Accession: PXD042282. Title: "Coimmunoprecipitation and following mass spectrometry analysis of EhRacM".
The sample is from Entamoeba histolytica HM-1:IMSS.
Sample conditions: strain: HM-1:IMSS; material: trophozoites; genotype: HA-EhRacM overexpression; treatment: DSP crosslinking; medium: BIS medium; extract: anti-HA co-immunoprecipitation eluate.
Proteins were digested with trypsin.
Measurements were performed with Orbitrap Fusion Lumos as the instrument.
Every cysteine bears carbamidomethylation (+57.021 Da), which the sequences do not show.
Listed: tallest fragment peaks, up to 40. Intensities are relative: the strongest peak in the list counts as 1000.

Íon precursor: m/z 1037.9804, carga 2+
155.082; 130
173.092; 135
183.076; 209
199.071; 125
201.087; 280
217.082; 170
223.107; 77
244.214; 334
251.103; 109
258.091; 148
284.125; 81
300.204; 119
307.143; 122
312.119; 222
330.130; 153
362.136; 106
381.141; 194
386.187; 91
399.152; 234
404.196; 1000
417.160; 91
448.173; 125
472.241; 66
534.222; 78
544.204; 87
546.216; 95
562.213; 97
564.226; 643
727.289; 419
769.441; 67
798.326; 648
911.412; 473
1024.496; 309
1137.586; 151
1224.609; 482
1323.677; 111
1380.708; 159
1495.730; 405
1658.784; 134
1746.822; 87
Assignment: EAESYN(+0.98)GVSLIIAYCPCK (0.99)
PTMs: deamidation on N6; Theoretical neutral mass: 2073.9387 Da; Precursor error: +3.6 ppm; Bonds covered: 15 of 17; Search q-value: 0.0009; From protein: pyruvate dehydrogenase (NADP(+)) (EHI_051060, C4LTX6); Position in protein: 1049-1066; Taxon: Entamoeba histolytica; Observed mass: 2073.946 Da
Explained peaks:
404.196: y3
798.326: y6
564.226: y4
1224.609: y10
911.412: y7
727.289: y5
1495.730: y13
1024.496: y8
201.087: b2
399.152: b4-18
312.119: b3-18
183.076: b2-18
217.082: internal-ES
1380.708: y12
330.130: b3
1137.586: y9
258.091: internal-CP
173.092: a2
1658.784: y14
199.071: internal-ES-18
307.143: y2
1323.677: y11
251.103: internal-SY
562.213: b5-18
546.216: y4-18
386.187: y3-18
417.160: b4
223.107: internal-SY-28